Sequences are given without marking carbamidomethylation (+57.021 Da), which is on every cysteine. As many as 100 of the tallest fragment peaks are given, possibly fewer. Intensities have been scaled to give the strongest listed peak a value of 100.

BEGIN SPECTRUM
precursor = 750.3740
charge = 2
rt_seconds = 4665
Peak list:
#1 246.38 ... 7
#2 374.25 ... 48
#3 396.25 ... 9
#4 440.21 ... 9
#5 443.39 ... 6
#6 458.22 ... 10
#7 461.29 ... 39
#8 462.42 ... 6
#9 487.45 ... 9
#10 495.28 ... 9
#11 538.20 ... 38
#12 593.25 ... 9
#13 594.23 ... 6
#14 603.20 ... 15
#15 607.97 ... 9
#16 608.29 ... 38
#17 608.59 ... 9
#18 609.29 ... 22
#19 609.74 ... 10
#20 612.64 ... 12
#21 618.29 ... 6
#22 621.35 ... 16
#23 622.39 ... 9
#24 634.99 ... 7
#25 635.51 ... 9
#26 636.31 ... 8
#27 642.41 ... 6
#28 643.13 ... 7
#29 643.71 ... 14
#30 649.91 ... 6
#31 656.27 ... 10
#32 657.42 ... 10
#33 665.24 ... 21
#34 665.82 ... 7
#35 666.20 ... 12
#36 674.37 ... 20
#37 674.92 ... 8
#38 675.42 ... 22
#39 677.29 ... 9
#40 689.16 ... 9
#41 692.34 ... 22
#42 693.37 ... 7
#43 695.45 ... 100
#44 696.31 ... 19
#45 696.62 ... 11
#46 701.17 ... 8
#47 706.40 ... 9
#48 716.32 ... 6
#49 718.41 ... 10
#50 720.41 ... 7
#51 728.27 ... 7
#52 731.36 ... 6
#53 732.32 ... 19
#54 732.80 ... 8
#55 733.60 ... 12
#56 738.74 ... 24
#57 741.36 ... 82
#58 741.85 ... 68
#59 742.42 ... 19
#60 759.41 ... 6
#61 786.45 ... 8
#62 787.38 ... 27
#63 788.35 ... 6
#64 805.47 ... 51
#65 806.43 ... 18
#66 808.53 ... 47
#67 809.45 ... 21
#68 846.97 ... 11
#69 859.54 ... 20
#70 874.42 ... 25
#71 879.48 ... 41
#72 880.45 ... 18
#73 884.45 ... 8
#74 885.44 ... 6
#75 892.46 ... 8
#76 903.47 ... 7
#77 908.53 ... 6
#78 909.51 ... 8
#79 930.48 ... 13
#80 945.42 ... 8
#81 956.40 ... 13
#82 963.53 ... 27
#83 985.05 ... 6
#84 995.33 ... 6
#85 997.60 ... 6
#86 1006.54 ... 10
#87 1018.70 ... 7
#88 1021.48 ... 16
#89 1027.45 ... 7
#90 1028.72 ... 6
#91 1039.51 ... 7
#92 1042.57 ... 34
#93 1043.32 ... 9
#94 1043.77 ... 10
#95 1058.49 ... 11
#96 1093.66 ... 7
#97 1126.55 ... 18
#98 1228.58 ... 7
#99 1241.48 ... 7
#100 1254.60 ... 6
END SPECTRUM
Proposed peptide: VATGEYALSFSGAAR [99%]
Elemental formula: C66H102N18O22
Monoisotopic mass: 1498.7416 Da
Error: -5.4 ppm
Matched intensity: 50%
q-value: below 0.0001
Protein: Profilin (AB1Y20_006417, A0AB34ICQ2)
Marked peaks: 695.45 -> y7+, 741.36 -> p-H2O++, 805.47 -> b8+, 374.25 -> y4+, 808.53 -> y8+, 879.48 -> y9+, 461.29 -> y5+, 608.29 -> y6+, 1042.57 -> y10+, 787.38 -> b8-H2O+, 874.42 -> b9-H2O+, 692.34 -> b7+, 809.45 -> y8+ iso1, 674.37 -> b7-H2O+, 696.31 -> y7+ iso1, 880.45 -> y9+ iso1, 1126.55 -> b11+, 806.43 -> b8+ iso1, 621.35 -> b6+, 1021.48 -> b10-H2O+, 458.22 -> b5+, 593.25 -> a6+, 440.21 -> b5-H2O+, 622.39 -> b6+ iso1, 892.46 -> b9+, 1039.51 -> b10+, 1228.58 -> y12+, 693.37 -> b7+ iso1, 788.35 -> b8-H2O+ iso1, 1254.60 -> b13+, 462.42 -> y5+ iso1

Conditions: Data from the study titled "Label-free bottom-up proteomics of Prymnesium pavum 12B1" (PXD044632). Sample from Prymnesium parvum. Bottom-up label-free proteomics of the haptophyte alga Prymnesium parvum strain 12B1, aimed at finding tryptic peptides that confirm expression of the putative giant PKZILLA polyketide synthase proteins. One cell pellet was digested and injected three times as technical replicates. Digestion of the proteins employed trypsin. Instrument: Orbitrap Fusion; fragmentation: CID. MS2 resolution: low (0.5 m/z tolerance).